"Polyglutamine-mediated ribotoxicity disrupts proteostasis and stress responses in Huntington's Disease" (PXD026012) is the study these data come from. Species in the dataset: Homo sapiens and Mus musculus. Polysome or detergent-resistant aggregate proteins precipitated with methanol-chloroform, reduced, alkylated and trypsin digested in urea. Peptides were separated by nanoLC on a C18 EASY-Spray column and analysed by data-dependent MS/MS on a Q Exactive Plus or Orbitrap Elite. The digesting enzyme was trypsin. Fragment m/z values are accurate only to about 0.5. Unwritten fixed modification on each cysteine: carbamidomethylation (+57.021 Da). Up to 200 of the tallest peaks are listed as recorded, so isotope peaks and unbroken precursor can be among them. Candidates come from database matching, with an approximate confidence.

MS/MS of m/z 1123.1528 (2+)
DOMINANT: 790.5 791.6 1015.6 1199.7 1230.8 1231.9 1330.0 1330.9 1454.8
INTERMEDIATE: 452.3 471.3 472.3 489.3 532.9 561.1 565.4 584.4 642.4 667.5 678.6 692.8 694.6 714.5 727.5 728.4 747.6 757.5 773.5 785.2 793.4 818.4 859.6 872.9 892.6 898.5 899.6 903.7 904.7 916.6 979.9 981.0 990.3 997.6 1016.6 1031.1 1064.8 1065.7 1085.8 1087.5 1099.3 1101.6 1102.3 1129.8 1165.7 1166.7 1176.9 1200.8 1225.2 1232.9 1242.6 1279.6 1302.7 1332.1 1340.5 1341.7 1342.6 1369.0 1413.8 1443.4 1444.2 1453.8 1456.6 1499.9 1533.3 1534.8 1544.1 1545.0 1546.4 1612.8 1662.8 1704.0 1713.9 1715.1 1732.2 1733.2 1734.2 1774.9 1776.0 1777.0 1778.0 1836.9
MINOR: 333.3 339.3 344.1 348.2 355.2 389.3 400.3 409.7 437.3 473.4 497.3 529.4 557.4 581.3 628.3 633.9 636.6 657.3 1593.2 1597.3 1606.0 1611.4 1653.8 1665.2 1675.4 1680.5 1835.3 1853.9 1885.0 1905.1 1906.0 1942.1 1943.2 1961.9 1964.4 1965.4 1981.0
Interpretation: no confident match
Measured neutral mass: 2244.291 Da